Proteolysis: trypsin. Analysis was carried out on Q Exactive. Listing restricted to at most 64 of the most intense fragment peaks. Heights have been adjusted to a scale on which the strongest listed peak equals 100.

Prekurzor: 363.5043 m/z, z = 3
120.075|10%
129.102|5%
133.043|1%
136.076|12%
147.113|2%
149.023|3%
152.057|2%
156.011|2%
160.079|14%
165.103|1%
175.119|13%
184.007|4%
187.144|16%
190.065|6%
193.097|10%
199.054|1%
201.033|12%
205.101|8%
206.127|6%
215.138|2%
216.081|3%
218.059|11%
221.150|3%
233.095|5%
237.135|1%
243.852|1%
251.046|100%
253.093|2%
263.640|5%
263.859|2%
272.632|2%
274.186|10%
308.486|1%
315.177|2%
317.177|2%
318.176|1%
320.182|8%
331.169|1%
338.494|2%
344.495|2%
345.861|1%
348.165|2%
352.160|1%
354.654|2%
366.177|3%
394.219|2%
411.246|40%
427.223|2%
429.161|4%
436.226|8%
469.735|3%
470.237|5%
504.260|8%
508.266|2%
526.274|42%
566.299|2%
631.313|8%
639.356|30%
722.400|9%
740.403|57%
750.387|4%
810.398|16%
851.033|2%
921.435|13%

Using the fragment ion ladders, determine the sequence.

A neutral mass of 1087.491 Da follows from the precursor at m/z 363.5043 with charge 3+.

With water plus a proton (19.018) as the starting point, the y ladder from the C-terminus reads:
y1 175.119: +156.101 = R
y2 274.186: +99.067 = V
y3 411.246: +137.060 = H
y4 526.274: +115.028 = D
y5 639.356: +113.082 = L/I
y6 740.403: +101.047 = T
MH+ exceeds the last y ion by 348.10, corresponding to unidentified residues

The steps fix <gap 348.10>TLDHVR, where a mass stands for residues that they leave open. L stands for leucine or isoleucine, which have the same mass.

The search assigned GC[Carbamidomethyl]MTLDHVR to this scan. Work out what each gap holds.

Gap 348.10 -> GC[Carbamidomethyl]M (348.093)
The whole peptide comes to 1087.490 Da, against 1087.491 measured.

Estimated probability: 99%
Ion assignments: imm. C(cam) 133.043, y1+ 175.119, int TL-CO 187.144, a2+ 190.065, int MT-CO 205.101, y3++ 206.127, int TL 215.138, b2+ 218.059, int MT 233.095, int HV 237.135, int DH 253.093, y4++ 263.640, y2+ 274.186, y5++ 320.182, y8+++ 344.495, int DHV 352.160, int LDH 366.177, y3-NH3+ 394.219, y3+ 411.246, y7-H2O++ 427.223, y7++ 436.226, y4-H2O+ 508.266, y4+ 526.274, y5+ 639.356, y6-H2O+ 722.400, y6+ 740.403